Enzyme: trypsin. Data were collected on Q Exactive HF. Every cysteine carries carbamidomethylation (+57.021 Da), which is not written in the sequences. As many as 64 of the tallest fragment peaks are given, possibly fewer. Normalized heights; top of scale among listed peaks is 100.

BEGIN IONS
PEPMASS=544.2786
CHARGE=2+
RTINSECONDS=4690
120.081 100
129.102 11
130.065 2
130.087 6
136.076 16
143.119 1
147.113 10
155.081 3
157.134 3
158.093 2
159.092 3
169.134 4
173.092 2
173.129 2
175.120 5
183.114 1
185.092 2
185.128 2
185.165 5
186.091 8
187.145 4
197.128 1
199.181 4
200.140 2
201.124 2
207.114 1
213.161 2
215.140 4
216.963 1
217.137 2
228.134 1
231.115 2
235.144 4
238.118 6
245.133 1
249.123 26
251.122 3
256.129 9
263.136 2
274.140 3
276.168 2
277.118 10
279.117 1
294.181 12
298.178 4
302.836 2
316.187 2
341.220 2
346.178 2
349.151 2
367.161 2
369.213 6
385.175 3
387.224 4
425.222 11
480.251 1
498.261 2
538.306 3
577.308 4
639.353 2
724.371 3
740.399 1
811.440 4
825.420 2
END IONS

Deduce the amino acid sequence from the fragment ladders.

Converting the precursor at m/z 544.2786 (2+) to neutral mass gives 1086.543 Da.

y-ion ladder, read starting at the C-terminus, from H2O plus a proton (19.018):
y1 147.113: +128.095 = K
y2 294.181: +147.068 = F
y3 425.222: +131.041 = M
y4 538.306: +113.084 = L/I
y5 639.353: +101.047 = T
y6 740.399: +101.046 = T
y7 811.440: +71.041 = A
From the final y ion to the whole peptide (MH+): 276.11 = tentatively E + F, order unknown

Partial sequence: [gap 276.11]ATTLMFK. Each L may be isoleucine.

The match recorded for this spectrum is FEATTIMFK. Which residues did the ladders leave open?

- FE: calculated 276.111, observed 276.11
Its calculated mass is 1086.542 Da, and the precursor gives 1086.543.

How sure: 99%
Peak labels: 120.081: Imm-F | 129.102: y1-18 | 130.087: y1-17 | 147.113: y1 | 155.081: int(AT-18) | 173.092: int(AT) | 187.145: int(TI-28) | 197.128: int(TI-18) | 215.140: int(TI) | 217.137: int(IM-28) | 245.133: int(IM) | 249.123: a2 | 251.122: int(MF-28) | 256.129: int(ATT-18) | 274.140: int(ATT) | 277.118: b2 | 279.117: int(MF) | 294.181: y2 | 298.178: int(TTI-18) | 316.187: int(TTI) | 346.178: int(TIM) | 387.224: int(ATTI) | 425.222: y3 | 538.306: y4 | 639.353: y5 | 740.399: y6 | 811.440: y7